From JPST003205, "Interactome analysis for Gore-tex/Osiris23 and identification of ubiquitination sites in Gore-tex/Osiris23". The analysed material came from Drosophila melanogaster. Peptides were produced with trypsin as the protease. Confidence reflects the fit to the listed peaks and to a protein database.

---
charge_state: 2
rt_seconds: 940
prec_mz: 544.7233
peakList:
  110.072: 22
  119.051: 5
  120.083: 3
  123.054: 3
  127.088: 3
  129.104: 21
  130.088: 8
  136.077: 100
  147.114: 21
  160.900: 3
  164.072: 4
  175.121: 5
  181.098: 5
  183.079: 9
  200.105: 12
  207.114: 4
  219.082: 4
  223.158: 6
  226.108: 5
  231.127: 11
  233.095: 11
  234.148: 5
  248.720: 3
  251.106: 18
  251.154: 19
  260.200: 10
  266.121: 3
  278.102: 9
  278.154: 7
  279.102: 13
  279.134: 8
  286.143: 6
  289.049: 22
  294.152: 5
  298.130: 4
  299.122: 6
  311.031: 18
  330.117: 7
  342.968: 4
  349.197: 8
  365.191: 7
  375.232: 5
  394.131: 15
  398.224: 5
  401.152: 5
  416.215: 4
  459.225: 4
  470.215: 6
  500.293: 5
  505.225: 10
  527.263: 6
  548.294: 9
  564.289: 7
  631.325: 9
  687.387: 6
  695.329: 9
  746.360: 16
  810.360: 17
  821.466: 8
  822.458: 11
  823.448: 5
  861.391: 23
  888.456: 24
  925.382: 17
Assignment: YDDMAQAM[Oxidation]K, 0.80; YDDM[Oxidation]AQAMK, 0.15
Precursor neutral mass: 1087.432 Da
Peak assignments, taking the likeliest candidate:
m/z 129.104: y1-H2O
m/z 130.088: y1-NH3
m/z 136.077: immonium Y
m/z 147.114: y1
m/z 251.106: a2
m/z 279.102: b2
m/z 294.152: y2
m/z 365.191: y3
m/z 394.131: b3
m/z 500.293: y5-CH4SO
m/z 564.289: y5
m/z 695.329: y6
m/z 746.360: y7-CH4SO
m/z 810.360: y7
m/z 861.391: y8-CH4SO
m/z 925.382: y8